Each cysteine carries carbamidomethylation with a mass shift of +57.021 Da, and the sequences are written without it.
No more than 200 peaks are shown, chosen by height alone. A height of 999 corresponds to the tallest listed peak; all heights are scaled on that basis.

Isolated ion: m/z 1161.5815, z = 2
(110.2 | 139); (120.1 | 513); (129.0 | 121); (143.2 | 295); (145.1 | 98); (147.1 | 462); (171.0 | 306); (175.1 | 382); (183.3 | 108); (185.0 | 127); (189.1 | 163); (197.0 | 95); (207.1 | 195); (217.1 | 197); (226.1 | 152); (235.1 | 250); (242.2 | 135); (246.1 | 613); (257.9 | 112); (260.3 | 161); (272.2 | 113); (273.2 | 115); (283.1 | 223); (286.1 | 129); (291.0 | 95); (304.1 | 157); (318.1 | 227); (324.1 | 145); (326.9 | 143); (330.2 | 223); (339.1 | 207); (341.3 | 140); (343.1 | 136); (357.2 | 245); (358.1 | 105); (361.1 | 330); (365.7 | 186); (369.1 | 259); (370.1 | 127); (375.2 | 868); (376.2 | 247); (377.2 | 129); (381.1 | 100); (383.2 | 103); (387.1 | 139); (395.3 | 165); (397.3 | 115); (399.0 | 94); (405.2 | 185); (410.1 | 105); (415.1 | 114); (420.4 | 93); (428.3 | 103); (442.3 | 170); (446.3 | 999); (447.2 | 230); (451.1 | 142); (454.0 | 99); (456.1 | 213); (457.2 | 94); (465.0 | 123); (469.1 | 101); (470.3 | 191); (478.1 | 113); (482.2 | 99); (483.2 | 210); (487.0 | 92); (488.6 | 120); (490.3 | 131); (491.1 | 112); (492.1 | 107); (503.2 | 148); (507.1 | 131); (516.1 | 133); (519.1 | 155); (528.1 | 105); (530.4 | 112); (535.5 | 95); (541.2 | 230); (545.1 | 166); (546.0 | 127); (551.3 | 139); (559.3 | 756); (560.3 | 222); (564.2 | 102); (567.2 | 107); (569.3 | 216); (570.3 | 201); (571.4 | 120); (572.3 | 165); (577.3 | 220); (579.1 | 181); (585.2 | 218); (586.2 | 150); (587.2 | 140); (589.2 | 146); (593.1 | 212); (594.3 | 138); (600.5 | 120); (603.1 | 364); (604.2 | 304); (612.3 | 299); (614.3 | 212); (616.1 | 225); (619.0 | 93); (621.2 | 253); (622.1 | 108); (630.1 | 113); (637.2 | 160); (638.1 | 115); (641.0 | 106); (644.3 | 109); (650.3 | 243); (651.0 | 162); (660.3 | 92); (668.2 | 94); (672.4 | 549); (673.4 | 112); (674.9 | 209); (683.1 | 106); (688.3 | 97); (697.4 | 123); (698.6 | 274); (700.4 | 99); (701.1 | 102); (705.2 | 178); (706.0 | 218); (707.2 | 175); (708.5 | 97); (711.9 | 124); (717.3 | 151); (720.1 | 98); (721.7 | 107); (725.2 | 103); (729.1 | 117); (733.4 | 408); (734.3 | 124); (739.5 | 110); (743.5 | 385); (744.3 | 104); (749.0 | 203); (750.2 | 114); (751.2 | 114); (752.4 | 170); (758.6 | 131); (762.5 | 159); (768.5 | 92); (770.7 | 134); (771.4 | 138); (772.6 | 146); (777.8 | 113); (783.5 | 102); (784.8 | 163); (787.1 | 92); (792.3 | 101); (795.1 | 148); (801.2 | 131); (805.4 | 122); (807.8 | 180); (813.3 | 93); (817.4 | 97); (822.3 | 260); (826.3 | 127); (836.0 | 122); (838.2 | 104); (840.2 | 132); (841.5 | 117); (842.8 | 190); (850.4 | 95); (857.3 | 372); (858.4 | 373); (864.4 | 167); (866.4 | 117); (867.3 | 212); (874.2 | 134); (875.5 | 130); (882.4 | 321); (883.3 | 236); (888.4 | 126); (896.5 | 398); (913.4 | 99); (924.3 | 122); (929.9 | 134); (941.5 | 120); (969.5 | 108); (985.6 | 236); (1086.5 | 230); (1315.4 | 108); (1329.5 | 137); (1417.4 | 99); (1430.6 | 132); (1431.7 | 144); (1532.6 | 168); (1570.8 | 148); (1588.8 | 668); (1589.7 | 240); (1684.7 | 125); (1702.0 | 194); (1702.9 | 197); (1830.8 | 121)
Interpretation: GIFSSELGTTQDTQNALLAEAR (99%)
Molecular formula: C98H160N28O37
Error: -0.6 ppm
From protein: DNA-dependent protein kinase catalytic subunit (Prkdc, P97313)
Location: 2942-2963
Organism: Mus musculus
Observed mass: 2321.148 Da
Order not fixed by the main ion series: G1-I2, G8-T9, T10-D12
Peak identities: y1 175.1, y2 246.1, y3 375.2, y4 446.3, y5 559.3, y6 672.4, y7 743.5, y8 857.3, y9 985.6, y10 1086.5, y13 1430.6, y15 1588.8, y17 1830.8, b2 171.0, b3 318.1, b4 405.2, b6 621.2, b7 734.3, y3-H2O 357.2, y5-H2O 541.2, y15-H2O 1570.8, b4-H2O 387.1, a9 864.4, imm. F 120.1, y3 iso1 376.2, y4 iso1 447.2, y5 iso1 560.3, b6 iso1 622.1, y6 iso1 673.4, y7 iso1 744.3, y13 iso1 1431.7, y15 iso1 1589.7

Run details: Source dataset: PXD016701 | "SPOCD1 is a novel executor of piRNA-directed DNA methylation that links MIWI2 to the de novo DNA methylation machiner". The sample under study is from Mus musculus. Conditions of this sample: material: foetal testis; time: embryonic day 16.5; genotype: wild type; treatment: benzonase; extract: anti-HA immunoprecipitation. The protease used was trypsin. Measured on Orbitrap Fusion Lumos (HCD). Fragment tolerance: 0.5 m/z.